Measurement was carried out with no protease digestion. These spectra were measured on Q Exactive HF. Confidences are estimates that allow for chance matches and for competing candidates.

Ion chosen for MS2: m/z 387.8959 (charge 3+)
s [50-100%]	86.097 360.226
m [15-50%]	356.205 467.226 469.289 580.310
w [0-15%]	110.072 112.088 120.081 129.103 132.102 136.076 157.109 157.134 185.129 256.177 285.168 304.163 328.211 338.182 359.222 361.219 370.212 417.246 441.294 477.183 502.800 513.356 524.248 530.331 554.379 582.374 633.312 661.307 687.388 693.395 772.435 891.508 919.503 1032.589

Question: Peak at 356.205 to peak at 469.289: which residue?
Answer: The spacing of 113.084 matches leucine or isoleucine (L/I), whose residue mass is 113.084.

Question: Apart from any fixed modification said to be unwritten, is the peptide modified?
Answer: No, none.

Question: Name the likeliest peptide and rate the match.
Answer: RQALLIERY, probability 99%

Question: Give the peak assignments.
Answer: y2+ = 338.182, y3+ = 467.226, y4+ = 580.310, y5+ = 693.395, b2+ = 285.168, b3+ = 356.205, b4+ = 469.289, b5+ = 582.374, a3+ = 328.211, a4+ = 441.294, a5+ = 554.379, int. AL-CO = 157.134, int. AL = 185.129, imm L/I = 86.097, imm R-NH3 = 112.088, imm Y = 136.076